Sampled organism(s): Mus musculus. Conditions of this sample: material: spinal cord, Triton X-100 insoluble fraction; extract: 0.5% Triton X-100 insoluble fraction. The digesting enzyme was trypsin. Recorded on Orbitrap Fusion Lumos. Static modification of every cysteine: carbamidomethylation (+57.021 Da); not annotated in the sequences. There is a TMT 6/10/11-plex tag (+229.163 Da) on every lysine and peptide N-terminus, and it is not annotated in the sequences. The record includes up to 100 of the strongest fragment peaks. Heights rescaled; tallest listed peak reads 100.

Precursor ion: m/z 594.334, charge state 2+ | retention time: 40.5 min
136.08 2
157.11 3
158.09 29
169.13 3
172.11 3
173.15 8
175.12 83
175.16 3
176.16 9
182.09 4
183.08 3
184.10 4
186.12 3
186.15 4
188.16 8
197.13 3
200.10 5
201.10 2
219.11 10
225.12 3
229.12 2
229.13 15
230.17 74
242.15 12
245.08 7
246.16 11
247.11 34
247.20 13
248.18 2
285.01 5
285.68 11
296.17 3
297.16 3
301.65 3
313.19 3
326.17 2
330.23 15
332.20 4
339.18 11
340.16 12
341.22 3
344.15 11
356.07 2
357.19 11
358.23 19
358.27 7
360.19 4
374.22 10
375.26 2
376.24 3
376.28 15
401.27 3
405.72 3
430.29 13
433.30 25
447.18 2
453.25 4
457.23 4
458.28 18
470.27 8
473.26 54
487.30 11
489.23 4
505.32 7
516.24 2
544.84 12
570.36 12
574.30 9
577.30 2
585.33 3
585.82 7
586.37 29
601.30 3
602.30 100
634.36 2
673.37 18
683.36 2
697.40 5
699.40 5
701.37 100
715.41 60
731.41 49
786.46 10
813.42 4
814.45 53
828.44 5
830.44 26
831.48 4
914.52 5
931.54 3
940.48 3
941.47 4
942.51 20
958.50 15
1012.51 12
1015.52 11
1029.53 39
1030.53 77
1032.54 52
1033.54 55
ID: QDEVLQAR (confidence 99%)
Modifications: only the fixed ones | Elemental formula: C47[13C]4H87N14[15N]O17 | Calculated mass: 1186.6509 Da | Explained intensity: 56% | Bonds covered: 7 of 7 | Protein: Myosin-14 (Myh14, Q6URW6) | Residues: 871-878 | Observed mass: 1186.653 Da | Order not shown by the fragments: none
Ion assignments:
157.11: y1-18
158.09: y1-17
172.11: QA-28 internal
175.12: y1
200.10: QA internal
229.12: EV internal
229.13: y2-17
230.17: tag ion
242.15: LQ internal
245.08: DE internal
246.16: y2
313.19: LQA internal
330.23: a1
341.22: VLQ internal
344.15: DEV internal
357.19: y3-17
358.23: b1
374.22: y3
457.23: DEVL internal
470.27: y4-17
473.26: b2
487.30: y4
574.30: a3
585.33: precursor-18^2
585.82: precursor-17^2
586.37: y5
602.30: b3
673.37: a4
683.36: b4-18
697.40: y6-18
701.37: b4
715.41: y6
786.46: a5
813.42: y7-17
814.45: b5
830.44: y7
914.52: a6
942.51: b6